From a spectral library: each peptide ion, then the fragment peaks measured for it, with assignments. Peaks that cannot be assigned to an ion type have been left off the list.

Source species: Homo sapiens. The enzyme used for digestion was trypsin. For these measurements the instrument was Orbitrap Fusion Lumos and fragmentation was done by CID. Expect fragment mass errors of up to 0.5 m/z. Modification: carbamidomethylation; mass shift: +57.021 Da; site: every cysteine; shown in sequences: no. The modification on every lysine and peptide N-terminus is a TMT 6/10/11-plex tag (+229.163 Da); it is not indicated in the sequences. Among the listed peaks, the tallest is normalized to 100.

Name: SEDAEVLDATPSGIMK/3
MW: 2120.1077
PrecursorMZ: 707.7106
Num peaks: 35
376.30 12 y1+
431.30 40 y6++
481.79 7 y7++
487.27 9 b7++
507.38 35 y2+
544.82 15 b8++
565.90 3 y9-H2O++
580.35 41 b9++
620.41 5 y3+
621.80 6 b10-H2O++
630.91 100 b10++
670.47 14 b11-H2O++
677.47 10 y4+
714.02 2 b12-H2O++
722.86 2 b12++
742.44 6 b13-H2O++
761.41 6 b5+
764.53 11 y5+
765.36 2 y5+ iso1
799.01 7 b14-H2O++
807.98 35 b14++
843.59 3 y6-H2O+
860.45 14 b6+
861.57 83 y6+
862.52 12 y6+ iso1
873.45 11 b15++
962.59 6 y7+
973.55 9 b7+
974.44 2 b7+ iso1
1088.58 6 b8+
1130.64 2 y9-H2O+
1148.67 2 y9+
1159.63 8 b9+
1242.69 2 b10-H2O+
1260.69 28 b10+
Match probability: 0.99

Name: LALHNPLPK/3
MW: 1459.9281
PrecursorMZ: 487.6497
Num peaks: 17
332.85 17 b4++
342.41 5 y4++
389.89 100 b5++
399.36 4 y5++
438.43 44 b6++
473.35 86 y2+
474.32 6 y2+ iso1
494.96 17 b7++
527.43 7 b3+
586.50 2 y3+
664.49 11 b4+
665.43 2 b4+ iso1
683.52 30 y4+
684.48 4 y4+ iso1
778.58 12 b5+
779.52 2 b5+ iso1
797.56 1 y5+
Match probability: 0.99

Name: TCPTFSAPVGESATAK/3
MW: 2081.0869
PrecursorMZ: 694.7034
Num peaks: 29
376.27 44 y1+
377.32 10 y1+ iso1
447.33 30 y2+
448.35 7 y2+ iso1
491.30 3 b2+
545.20 15 y9++
548.42 32 y3+
549.37 12 y3+ iso1
596.11 9 b9++
601.44 5 y4-H2O+
619.48 6 y4+
620.42 3 y4+ iso1
706.42 5 y5+
707.48 2 y5+ iso1
732.82 12 b12++
759.30 49 b13-H2O++
768.28 11 b13++
817.52 3 y6-H2O+
818.88 46 b14++
836.49 9 b5+
837.49 4 b5+ iso1
845.33 100 b15-H2O++
854.41 16 b15++
923.53 2 b6+
976.45 2 b7-H2O+
994.55 29 b7+
1071.61 3 y9-NH3+
1088.62 3 y9+
1190.75 4 b9+
Match probability: 0.99